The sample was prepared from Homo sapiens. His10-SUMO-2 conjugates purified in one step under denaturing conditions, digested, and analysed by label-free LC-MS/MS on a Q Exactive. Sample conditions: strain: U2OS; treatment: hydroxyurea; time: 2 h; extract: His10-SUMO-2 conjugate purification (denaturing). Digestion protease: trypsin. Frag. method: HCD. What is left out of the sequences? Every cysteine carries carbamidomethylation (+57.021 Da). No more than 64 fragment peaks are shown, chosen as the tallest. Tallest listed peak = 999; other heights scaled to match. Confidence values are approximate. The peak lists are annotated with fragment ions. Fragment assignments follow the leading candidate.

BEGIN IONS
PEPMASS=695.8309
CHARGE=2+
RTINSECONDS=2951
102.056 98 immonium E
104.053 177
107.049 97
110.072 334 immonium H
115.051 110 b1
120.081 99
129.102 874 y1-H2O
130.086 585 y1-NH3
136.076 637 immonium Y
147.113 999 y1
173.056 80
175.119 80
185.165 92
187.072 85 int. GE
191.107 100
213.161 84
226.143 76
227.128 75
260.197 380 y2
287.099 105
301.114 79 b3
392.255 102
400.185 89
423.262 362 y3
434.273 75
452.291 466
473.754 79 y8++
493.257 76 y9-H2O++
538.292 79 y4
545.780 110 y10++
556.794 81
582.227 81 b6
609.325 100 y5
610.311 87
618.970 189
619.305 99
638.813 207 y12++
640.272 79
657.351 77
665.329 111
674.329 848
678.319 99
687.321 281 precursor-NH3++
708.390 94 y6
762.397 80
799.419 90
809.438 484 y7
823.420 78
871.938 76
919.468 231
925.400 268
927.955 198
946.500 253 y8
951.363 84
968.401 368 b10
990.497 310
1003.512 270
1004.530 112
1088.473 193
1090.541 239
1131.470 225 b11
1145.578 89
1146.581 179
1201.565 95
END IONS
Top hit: (+43.01)-AGESGHTVADYLK
How sure: fairly high, 90%
Mods: carbamylation on the N-terminus
Chemical formula: C59H91N17O22
Intensity explained: 54%
Bonds covered: 10 of 12
Protein: Dual specificity tyrosine-phosphorylation-regulated kinase 1A (DYRK1A, Q13627)
Position in protein: 439-451
Taxon: Homo sapiens
Observed mass: 1389.647 Da